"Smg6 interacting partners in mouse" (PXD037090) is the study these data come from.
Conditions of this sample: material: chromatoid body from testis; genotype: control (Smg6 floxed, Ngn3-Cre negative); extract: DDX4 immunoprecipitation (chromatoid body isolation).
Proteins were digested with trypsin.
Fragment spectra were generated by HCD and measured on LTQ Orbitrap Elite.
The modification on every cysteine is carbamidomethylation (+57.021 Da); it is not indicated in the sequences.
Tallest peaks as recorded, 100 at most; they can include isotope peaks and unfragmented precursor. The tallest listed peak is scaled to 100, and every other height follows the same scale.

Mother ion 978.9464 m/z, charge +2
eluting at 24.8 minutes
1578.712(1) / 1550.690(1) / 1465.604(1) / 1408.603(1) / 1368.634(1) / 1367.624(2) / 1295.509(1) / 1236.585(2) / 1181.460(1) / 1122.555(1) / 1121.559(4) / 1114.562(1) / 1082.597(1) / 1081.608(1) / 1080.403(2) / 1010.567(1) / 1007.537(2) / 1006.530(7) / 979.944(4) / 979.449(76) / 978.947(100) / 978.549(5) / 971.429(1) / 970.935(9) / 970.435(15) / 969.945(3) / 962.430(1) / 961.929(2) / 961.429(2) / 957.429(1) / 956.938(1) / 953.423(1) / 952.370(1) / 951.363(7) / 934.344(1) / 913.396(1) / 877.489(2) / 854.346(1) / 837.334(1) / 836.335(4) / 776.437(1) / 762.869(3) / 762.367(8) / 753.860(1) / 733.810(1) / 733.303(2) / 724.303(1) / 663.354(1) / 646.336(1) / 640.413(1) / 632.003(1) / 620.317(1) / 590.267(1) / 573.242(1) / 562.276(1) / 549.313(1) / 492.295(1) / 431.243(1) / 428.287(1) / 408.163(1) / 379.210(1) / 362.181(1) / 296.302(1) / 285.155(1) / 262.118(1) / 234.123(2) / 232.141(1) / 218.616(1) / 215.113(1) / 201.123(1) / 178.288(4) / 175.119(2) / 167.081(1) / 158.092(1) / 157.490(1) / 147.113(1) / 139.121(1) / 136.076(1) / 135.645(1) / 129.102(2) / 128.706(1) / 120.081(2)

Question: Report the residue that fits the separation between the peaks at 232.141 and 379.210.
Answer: The gap amounts to 147.069; the matching residue is phenylalanine (F) at residue mass 147.068.

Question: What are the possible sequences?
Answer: NFGDRMDDETLNGLFGR
Assignment confidence: high, 99%
Other possibilities: none

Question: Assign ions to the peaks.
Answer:
- 175.12: y1 +R
- 232.14: y2 +G
- 379.21: y3 +F
- 492.30: y4 +L
- 549.31: y5 +G
- 663.35: y6 +N
- 776.44: y7 +L
- 877.49: y8 +T
- 1006.53: y9 +E
- 1121.56: y10 +D
- 1236.59: y11 +D
- 1367.62: y12 +M
- 762.37: y13^2+ +R
- 262.12: b2 +NF
- 590.27: b5 +GDR
- 836.34: b7 +MD
- 951.36: b8 +D
- 1080.40: b9 +E
- 1181.46: b10 +T
- 1465.60: b13 +LNG
- 733.30: b13^2+
- 158.09: y1-NH3
- 215.11: y2-NH3
- 362.18: y3-NH3
- 646.34: y6-NH3
- 753.86: y13-NH3^2+
- 573.24: b5-NH3
- 934.34: b8-NH3
- 724.30: b13-H2O^2+
- 234.12: a2
- 562.28: a5
- 969.95: prec-H2O^2+
- 970.44: prec-NH3^2+
- 978.95: prec^2+
- 285.16: LNG internal
- 120.08: immonium F
- 733.81: b13^2+ 13C
- 762.87: y13^2+ 13C
- 837.33: b7 13C
- 952.37: b8 13C
- 970.94: prec-NH3^2+ 13C
- 971.43: prec-NH3^2+ 13C2
- 979.45: prec^2+ 13C
- 979.94: prec^2+ 13C2
- 1007.54: y9 13C
- 1122.56: y10 13C
- 1368.63: y12 13C

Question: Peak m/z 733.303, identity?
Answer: The peak at m/z 733.303 belongs to b13^2+, i.e. the first 13 residues (NFGDRMDDETLNG), charge 2+.

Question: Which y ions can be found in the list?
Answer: y1, y2, y3, y4, y5, y6, y7, y8, y9, y10, y11, y12 and y13.

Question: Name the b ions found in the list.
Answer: b2, b5, b7, b8, b9, b10 and b13.